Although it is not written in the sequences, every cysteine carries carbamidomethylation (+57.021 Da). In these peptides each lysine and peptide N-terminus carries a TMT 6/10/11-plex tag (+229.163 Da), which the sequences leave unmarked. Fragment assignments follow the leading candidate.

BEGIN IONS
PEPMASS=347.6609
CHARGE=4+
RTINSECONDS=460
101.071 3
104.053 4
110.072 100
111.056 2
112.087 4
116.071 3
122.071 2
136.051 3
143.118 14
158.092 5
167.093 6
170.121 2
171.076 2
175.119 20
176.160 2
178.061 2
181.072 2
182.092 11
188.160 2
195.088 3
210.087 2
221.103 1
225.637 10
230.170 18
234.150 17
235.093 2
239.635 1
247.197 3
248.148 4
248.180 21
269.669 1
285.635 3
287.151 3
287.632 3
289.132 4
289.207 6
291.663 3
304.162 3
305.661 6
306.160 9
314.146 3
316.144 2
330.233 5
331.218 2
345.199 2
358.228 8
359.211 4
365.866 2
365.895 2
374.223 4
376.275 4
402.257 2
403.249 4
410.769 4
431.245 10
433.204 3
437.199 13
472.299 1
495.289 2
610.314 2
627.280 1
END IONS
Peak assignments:
  175.119 y1 +R
  306.160 y2 +M
  437.199 y3 +M
  287.632 y4 2+ +H
  316.144 y5 2+ +G
  358.228 b1 +Q
  495.289 b2 +H
  248.148 b2 2+
  610.314 b3 +D
  305.661 b3 2+
  158.092 y1-NH3
  289.132 y2-NH3
  239.635 b2-NH3 2+
  330.233 a1
  167.093 internal GH-CO
  195.088 internal GH
  101.071 imm. Q
  104.053 imm. M
  110.072 imm. H
  112.087 imm. R-NH3
  230.170 intact tag
Candidate: QHDM[Oxidation]GHMMR
Confidence: very strong
Mods: oxidation on M4 | Formula: C52[13C]4H91N18[15N]O16S3 | Theoretical neutral mass: 1386.6158 Da | Error: -0.9 ppm | Explained intensity: 57% | Backbone bonds with an ion: 8 of 8 | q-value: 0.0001 | From protein: Fibronectin (FN1, P02751) | Protein positions: 487-495 | Neutral mass: 1386.614 Da

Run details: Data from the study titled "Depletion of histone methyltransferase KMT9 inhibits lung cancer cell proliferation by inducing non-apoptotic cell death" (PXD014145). The biological source of the sample is Homo sapiens. Cells lysed in RapiGest/HEPES, reduced (DTT), alkylated (iodoacetamide), two-step trypsin digestion, iST desalting, TMT-10plex labelling, high-pH reversed-phase fractionation; nanoLC C18 on Q Exactive Plus, DDA top-10. Sample details: strain: A549; material: cells; time: 3 days after transfection; medium: DMEM with 10% fetal calf serum; mixed conditions: siControl and siKMT9alpha knock-down, 4 replicates each. Protein digestion was performed with trypsin. Fragmentation used: HCD.